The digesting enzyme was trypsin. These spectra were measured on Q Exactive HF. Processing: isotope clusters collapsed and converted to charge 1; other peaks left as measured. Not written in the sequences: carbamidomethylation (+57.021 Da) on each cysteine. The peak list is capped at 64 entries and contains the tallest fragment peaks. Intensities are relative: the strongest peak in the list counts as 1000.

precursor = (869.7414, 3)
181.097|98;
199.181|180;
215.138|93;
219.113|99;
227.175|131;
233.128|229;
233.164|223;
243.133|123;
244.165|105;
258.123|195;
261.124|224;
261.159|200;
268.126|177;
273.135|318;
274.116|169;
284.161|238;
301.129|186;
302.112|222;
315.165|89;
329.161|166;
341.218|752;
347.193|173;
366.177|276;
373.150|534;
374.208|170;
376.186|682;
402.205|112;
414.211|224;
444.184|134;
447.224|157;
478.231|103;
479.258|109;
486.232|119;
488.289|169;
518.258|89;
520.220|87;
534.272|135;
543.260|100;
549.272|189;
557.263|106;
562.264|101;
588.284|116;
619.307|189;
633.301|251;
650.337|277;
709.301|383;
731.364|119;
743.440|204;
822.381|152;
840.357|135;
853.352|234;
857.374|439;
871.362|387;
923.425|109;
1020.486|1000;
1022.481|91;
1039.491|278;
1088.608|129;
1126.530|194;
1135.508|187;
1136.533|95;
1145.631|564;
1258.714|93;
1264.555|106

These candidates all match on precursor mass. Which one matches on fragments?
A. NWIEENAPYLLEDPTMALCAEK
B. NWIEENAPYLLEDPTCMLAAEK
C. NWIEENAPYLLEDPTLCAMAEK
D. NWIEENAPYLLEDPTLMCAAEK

Best fit: C
Matched b and y ion counts: 10 for A, 10 for B, 13 for C and 11 for D.

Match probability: 0.99
Fragment annotation:
273.135: a2
301.129: b2
347.193: y3
374.208: int. PYL
414.211: b3
478.231: y4
543.260: b4
549.272: y5
709.301: y6
731.364: int. PYLLED
822.381: y7
840.357: b7-NH3
857.374: b7
923.425: y8
1020.486: y9
1135.508: y10
1264.555: y11